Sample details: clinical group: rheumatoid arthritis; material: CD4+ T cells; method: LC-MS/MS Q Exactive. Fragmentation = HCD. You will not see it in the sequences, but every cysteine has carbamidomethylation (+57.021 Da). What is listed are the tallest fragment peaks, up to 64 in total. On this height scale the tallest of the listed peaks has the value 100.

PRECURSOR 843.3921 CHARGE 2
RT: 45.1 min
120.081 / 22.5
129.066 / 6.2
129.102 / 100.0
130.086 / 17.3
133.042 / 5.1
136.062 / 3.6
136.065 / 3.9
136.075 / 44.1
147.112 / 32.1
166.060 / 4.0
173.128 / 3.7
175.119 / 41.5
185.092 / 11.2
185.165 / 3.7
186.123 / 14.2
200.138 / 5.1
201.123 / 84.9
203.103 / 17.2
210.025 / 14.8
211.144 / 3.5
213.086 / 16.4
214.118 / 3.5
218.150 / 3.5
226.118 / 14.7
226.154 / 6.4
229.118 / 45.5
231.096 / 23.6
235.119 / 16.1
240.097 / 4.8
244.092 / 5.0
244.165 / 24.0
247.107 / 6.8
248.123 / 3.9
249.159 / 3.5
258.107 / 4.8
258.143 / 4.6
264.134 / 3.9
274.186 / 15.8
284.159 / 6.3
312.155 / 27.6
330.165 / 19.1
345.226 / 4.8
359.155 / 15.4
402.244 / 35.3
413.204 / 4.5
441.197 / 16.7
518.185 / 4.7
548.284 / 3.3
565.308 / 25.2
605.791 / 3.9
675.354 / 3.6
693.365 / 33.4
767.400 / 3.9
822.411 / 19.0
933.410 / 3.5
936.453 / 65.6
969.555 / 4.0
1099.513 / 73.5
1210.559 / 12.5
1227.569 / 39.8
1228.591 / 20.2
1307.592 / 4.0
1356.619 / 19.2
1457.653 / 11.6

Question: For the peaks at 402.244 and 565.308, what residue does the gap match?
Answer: Gap 163.064: tyrosine (Y), residue mass 163.063.

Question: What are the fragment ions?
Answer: 175.12 is y1 +R | 274.19 is y2 +V | 345.23 is y3 +A | 402.24 is y4 +G | 565.31 is y5 +Y | 693.37 is y6 +Q | 822.41 is y7 +E | 936.45 is y8 +N | 1099.51 is y9 +Y | 1227.57 is y10 +Q | 1356.62 is y11 +E | 1457.65 is y12 +T | 229.12 is b2 +DL | 330.17 is b3 +T | 548.28 is y5-NH3 | 1210.56 is y10-NH3 | 312.16 is b3-H2O | 441.20 is b4-H2O | 201.12 is a2 | 129.07 is internal GA | 203.10 is internal TE-CO | 213.09 is internal TE-H2O | 231.10 is internal TE | 240.10 is internal EQ-H2O | 244.09 is internal NE | 258.11 is internal EQ | 359.16 is internal TEQ | 136.08 is imm. Y

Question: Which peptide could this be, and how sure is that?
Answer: DLTEQYNEQYGAVR
Est. probability: 99%
Alternatives: -

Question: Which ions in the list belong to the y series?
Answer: y1, y2, y3, y4, y5, y6, y7, y8, y9, y10, y11 and y12.